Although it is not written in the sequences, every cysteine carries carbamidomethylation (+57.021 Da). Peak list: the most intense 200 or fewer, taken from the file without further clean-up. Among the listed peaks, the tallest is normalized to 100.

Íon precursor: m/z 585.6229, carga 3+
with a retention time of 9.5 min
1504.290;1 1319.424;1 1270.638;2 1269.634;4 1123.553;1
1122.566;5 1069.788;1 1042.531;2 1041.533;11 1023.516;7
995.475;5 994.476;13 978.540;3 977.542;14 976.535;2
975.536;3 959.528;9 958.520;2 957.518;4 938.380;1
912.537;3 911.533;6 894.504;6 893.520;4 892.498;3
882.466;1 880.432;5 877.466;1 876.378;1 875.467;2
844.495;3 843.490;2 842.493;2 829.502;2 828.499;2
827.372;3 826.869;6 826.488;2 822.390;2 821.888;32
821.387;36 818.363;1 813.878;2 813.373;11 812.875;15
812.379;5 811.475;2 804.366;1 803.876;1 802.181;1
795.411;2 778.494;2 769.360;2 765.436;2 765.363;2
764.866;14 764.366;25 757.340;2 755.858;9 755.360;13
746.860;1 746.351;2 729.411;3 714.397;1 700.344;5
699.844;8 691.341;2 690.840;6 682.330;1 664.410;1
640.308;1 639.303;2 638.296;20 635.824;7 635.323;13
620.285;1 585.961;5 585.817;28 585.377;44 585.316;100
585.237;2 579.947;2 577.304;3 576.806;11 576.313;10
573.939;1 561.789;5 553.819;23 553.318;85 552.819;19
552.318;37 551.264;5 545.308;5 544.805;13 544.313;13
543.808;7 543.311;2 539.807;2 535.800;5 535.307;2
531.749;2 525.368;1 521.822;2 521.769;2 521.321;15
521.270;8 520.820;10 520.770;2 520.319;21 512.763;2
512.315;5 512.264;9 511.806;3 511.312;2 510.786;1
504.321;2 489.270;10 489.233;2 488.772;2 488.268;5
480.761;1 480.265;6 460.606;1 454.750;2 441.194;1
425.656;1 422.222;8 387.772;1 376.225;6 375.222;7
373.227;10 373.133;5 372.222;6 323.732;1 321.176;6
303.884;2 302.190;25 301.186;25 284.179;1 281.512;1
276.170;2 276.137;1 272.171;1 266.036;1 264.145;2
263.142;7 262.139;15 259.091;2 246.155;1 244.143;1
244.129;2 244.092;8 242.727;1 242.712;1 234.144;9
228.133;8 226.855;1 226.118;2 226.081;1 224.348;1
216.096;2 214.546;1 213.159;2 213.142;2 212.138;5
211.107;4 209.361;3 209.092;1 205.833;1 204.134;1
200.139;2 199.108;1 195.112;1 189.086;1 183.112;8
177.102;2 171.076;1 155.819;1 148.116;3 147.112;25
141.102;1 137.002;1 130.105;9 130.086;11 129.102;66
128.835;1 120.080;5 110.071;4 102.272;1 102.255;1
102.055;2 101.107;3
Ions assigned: 129.102 (y1-H2O); 821.387 (y14²⁺); 821.888 (y14²⁺+i); 147.112 (y1); 764.366 (y13²⁺); 638.296 (y6); 812.875 (y14-NH3²⁺); 764.866 (y13²⁺+i); 755.360 (y13-H2O²⁺); 994.476 (y9); 635.323 (y11²⁺); 813.373 (y14-NH3²⁺+i); 130.086 (y1-NH3); 130.105 (y1-H2O+i); 234.144 (y2); 755.858 (y13-H2O²⁺+i); 699.844 (y12²⁺); 228.133 (b2); 422.222 (y4); 635.824 (y11²⁺+i); 690.840 (y12-H2O²⁺); 321.176 (y3); 373.133 (internal-NEE); 995.475 (y9+i); 1122.566 (y10); 880.432 (y8); 120.080 (imm F); 700.344 (y12²⁺+i); 812.379 (y14-H2O²⁺); 561.789 (y10²⁺); 551.264 (y5); 211.107 (b2-NH3); 1269.634 (y11); 148.116 (y1+i); 101.107 (imm K); 102.055 (imm E); 639.303 (y6+i); 579.947 (precursor-NH3³⁺); 691.341 (y12-H2O²⁺+i); 822.390 (y14²⁺+2i); 200.139 (a2); 1270.638 (y11+i); 765.363 (y13²⁺+2i); 489.233 (y9-NH3²⁺); 813.878 (y14-NH3²⁺+2i); 640.308 (y6+2i); 620.285 (y6-H2O); 276.137 (y5²⁺)
Interpretation: INEEFKNNKSETSSK (confidence 0.99)
Calculated mass: 1753.8483 Da; Precursor error: -0.8 ppm; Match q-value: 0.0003; Protein match: Complex III assembly factor LYRM7 (LYRM7, Q5U5X0); Location: 36-50; Species: Homo sapiens; Residues the ladder does not order: N8-K9

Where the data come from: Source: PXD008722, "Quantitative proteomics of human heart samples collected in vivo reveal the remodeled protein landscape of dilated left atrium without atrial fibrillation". The sample comes from Homo sapiens. Tissue homogenized, TCA precipitated, reduced/alkylated, Lys-C/trypsin in-solution digest, C18 SepPak desalting, high-pH reversed-phase prefractionation into 12 fractions; nano-LC C18 1 h gradient, Q Exactive HF, positive ESI, data-dependent Top12 HCD. Sample details: material: right atrium biopsy; clinical group: mitral valve regurgitation; fraction: 12. Proteolysis was carried out with trypsin. Peptides were fragmented with HCD.